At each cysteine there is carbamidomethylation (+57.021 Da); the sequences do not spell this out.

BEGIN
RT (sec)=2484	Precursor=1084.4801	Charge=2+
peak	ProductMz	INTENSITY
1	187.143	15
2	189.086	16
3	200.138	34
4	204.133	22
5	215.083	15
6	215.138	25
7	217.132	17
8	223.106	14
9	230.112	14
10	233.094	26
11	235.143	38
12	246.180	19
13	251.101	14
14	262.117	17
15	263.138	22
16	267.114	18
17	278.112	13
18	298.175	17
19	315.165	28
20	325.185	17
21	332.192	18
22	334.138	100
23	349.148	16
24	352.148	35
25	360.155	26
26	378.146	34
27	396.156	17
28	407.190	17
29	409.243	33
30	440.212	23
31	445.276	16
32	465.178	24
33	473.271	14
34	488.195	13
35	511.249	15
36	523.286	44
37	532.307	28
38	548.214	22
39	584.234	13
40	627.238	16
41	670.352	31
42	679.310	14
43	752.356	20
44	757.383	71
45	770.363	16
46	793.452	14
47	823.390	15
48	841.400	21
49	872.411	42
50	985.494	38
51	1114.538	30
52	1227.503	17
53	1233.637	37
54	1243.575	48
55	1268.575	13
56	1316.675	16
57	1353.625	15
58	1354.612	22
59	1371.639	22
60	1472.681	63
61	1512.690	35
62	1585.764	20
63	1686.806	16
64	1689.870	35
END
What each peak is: y2 +GK = 204.133 | y3 +Q = 332.192 | y4 +L = 445.276 | y5 +S = 532.307 | b2 +VY = 263.138 | b4 +GS = 407.190 | y3-NH3 = 315.165 | y11-CH4SO = 1268.575 | y13-CH4SO = 1512.690 | b11-H2O = 1227.503 | a2 = 235.143
Candidates:
* VYGSANPFDFM(ox)DM(diox)ISLQGK - unlikely
Observed mass: 2166.946 Da

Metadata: Organism(s): Flavobacterium johnsoniae UW101. Sample details: strain: UW101; material: soluble fraction; extract: SDS-PAGE gel bands, trypsin digest. For digestion, trypsin was used. Note that the instrument was Orbitrap Fusion Lumos.